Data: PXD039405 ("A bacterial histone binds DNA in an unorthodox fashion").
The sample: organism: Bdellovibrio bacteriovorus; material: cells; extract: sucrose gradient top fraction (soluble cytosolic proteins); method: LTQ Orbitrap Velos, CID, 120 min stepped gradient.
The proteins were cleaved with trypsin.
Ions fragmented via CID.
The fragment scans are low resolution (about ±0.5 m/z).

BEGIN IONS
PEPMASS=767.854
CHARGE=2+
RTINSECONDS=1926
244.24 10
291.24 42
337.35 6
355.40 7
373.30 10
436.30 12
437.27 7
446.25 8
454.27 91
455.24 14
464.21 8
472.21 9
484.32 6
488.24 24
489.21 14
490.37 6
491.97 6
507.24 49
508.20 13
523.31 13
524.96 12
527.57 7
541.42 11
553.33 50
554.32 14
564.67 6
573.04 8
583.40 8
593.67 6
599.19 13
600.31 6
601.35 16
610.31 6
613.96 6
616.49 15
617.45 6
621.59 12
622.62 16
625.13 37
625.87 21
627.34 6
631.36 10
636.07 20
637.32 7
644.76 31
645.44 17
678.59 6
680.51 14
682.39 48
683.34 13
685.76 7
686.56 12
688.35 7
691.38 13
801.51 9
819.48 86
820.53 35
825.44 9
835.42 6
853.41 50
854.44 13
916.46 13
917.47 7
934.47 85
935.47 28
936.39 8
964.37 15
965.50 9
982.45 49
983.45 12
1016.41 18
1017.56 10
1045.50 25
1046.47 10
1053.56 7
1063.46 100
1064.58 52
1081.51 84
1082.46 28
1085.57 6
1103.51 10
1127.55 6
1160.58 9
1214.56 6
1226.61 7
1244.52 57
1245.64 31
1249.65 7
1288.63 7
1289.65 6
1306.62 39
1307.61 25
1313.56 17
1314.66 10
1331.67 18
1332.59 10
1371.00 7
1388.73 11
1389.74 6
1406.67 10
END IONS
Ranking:
#1 VEGK[+58.0055]EDHEVYSGK (prob. 75%)
#2 none of these (prob. 25%)
Precursor neutral mass: 1533.693 Da
Fragment ions: 291.24 [y3] | 436.30 [y4-18] | 454.27 [y4] | 472.21 [b4] | 541.42 [b9^2+] | 553.33 [y5] | 554.32 [y5 iso1] | 583.40 [b5-18] | 601.35 [b5] | 625.13 [y10^2+] | 682.39 [y6] | 683.34 [y6 iso1] | 688.35 [a6] | 819.48 [y7] | 820.53 [y7 iso1] | 825.44 [a7] | 835.42 [b7-18] | 853.41 [b7] | 854.44 [b7 iso1] | 916.46 [y8-18] | 934.47 [y8] | 935.47 [y8 iso1] | 964.37 [b8-18] | 965.50 [b8-18 iso1] | 982.45 [b8] | 983.45 [b8 iso1] | 1045.50 [y9-18] | 1053.56 [a9] | 1063.46 [y9] | 1064.58 [y9 iso1] | 1081.51 [b9] | 1082.46 [b9 iso1] | 1226.61 [b10-18] | 1244.52 [b10] | 1245.64 [b10 iso1] | 1249.65 [y10] | 1288.63 [y11-18] | 1306.62 [y11] | 1307.61 [y11 iso1] | 1313.56 [b11-18] | 1314.66 [b11-18 iso1] | 1331.67 [b11] | 1332.59 [b11 iso1] | 1388.73 [b12] | 1389.74 [b12 iso1]